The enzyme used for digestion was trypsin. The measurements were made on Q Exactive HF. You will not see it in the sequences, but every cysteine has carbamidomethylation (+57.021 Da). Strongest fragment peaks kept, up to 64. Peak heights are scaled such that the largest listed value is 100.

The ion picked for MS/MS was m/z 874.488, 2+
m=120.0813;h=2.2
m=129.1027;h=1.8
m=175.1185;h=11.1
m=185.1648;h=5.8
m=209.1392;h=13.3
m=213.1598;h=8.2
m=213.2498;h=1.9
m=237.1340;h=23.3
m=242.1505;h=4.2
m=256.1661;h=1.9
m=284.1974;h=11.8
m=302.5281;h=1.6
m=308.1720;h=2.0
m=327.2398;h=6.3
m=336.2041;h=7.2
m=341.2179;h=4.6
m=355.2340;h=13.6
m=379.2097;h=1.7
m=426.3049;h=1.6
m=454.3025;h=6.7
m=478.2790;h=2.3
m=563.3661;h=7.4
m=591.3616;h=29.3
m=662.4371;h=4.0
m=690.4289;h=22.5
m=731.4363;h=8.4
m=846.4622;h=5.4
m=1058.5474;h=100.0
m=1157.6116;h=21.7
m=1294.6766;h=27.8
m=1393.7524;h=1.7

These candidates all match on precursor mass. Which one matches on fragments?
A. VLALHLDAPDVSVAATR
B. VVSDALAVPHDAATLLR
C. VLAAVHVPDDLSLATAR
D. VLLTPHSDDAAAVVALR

Answer C: VLAAVHVPDDLSLATAR.

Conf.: 99%
Fragment annotation: 1058.5474 is y10, 591.3616 is b6, 1294.6766 is y12, 237.1340 is int VH, 690.4289 is b7, 1157.6116 is y11, 355.2340 is b4, 209.1392 is int VH-CO, 284.1974 is b3, 175.1185 is y1, 731.4363 is y7, 213.1598 is b2, 563.3661 is a6, 336.2041 is int VHV, 454.3025 is b5, 327.2398 is a4, 185.1648 is a2, 846.4622 is y8, 242.1505 is int AAV, 662.4371 is a7, 308.1720 is int AVH, 256.1661 is int LAA, 379.2097 is int AAVH, 1393.7524 is y13, 426.3049 is a5